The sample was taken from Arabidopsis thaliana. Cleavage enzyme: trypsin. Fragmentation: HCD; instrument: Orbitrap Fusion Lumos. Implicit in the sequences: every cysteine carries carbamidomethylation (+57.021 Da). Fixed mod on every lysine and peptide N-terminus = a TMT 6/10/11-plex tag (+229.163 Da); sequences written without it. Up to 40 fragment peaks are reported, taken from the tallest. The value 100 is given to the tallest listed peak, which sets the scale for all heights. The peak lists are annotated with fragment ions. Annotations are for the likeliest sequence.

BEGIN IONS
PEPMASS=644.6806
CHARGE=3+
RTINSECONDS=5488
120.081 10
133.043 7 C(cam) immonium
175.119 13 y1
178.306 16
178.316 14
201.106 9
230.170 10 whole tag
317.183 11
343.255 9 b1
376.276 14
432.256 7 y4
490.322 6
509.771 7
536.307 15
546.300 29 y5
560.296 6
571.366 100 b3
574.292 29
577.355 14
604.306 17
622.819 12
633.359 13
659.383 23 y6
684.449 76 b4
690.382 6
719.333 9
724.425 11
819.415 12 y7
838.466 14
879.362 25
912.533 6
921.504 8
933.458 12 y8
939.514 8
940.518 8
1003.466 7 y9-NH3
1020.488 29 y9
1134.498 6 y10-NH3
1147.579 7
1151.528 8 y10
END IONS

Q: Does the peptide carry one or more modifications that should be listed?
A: No, there is none to report.

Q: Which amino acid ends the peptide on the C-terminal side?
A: The residue is arginine (R).

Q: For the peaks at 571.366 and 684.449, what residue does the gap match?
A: The match is leucine or isoleucine (L/I): gap 113.083, residue mass 113.084.

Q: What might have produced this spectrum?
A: LIDIPMSNCINSGIR
Match confidence: very strong

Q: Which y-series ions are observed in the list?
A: y1, y4, y5, y6, y7, y8, y9 and y10.

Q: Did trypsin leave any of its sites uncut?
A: No, none.

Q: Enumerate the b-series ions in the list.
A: b1, b3 and b4.